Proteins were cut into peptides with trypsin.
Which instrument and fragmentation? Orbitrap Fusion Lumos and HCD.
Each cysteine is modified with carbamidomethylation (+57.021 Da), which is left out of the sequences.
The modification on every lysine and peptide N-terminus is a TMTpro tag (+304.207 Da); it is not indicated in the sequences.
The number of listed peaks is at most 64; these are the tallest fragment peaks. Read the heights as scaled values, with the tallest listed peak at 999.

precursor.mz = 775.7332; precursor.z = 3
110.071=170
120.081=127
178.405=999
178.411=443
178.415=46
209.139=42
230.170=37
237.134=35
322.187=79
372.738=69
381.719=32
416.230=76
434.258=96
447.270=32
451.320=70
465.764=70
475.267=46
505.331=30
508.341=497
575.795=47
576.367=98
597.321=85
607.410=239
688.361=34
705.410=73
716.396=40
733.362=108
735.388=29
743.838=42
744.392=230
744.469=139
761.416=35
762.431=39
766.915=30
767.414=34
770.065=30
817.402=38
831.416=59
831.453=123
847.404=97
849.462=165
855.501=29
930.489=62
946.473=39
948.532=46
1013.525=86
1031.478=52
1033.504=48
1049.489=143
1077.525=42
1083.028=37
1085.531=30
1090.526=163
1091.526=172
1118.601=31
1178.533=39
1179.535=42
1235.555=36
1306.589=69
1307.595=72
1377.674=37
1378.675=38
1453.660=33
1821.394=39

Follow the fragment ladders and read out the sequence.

Precursor m/z = 775.7332, charge = 3+, neutral mass = 2324.178 Da.

y-ion series, C-terminus onward, starting at 19.018 (water plus a proton):
y1 451.320: +432.302 = K(+304.21)
y2 508.341: +57.021 = G
y3 607.410: +99.069 = V
y4 744.469: +137.059 = H
MH+ - last y ion: 1580.72 = a stretch of undetermined residues

For the b series, read from the N-terminus and start from a proton (1.007):
b1 434.258: +433.251 = E with the terminal +304.21
b2 597.321: +163.063 = Y
b3 744.392: +147.071 = F
b4 831.416: +87.024 = S
b? 1049.489: +218.073 = a mass that would fit A + M(+15.99), or M + S
b? 1178.533: +129.044 = E
b? 1235.555: +57.022 = G
b? 1306.589: +71.034 = A
b? 1453.660: +147.071 = F

b 1453.660 plus y 744.469 differs from the neutral mass plus two protons by 128.06 = Q

From these steps alone: EYFS[218.073]EGAFQHVGK.

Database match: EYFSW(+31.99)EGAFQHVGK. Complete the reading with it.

Gap 218.073 -> W(+31.99) (218.069)
The whole peptide comes to 2324.172 Da, against 2324.178 measured.

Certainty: very likely, 90%
Marked peaks: imm. H at 110.071 | imm. F at 120.081 | y4++ at 372.738 | b1 at 434.258 | y1 at 451.320 | y2 at 508.341 | b2 at 597.321 | y3 at 607.410 | a3 at 716.396 | b3 at 744.392 | y4 at 744.469 | b4 at 831.416 | y5-NH3 at 855.501 | y13++ at 946.473 | b5-H2O at 1031.478 | b5 at 1049.489 | b6 at 1178.533 | b6 isotope at 1179.535 | b7 at 1235.555 | b8 at 1306.589 | b8 isotope at 1307.595 | b9 at 1453.660